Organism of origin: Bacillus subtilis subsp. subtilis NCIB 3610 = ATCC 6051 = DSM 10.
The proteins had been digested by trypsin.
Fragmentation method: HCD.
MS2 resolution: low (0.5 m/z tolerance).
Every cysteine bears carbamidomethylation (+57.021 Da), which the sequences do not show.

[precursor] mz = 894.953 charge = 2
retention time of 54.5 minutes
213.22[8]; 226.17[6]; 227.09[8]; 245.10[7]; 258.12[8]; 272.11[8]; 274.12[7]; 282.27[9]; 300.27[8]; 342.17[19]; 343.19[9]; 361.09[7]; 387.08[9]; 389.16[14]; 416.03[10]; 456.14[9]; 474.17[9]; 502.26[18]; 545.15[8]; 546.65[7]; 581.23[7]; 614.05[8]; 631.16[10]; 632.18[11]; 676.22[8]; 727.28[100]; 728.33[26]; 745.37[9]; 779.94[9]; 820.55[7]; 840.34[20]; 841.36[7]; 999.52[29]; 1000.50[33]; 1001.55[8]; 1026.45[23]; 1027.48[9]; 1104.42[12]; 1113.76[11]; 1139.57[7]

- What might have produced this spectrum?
  SADSMASLWIPQLGGQK [high, 99%]

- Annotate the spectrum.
  y7 = 727.28; y7+i = 728.33; y9 = 1026.45; y8 = 840.34; y5 = 502.26; y4 = 389.16; b7-H2O = 632.18; y9+i = 1027.48; b5-H2O = 474.17; y11^2 = 614.05; b6-H2O = 545.15; y2-NH3 = 258.12; b4 = 361.09; y10 = 1139.57; y8+i = 841.36; b3 = 274.12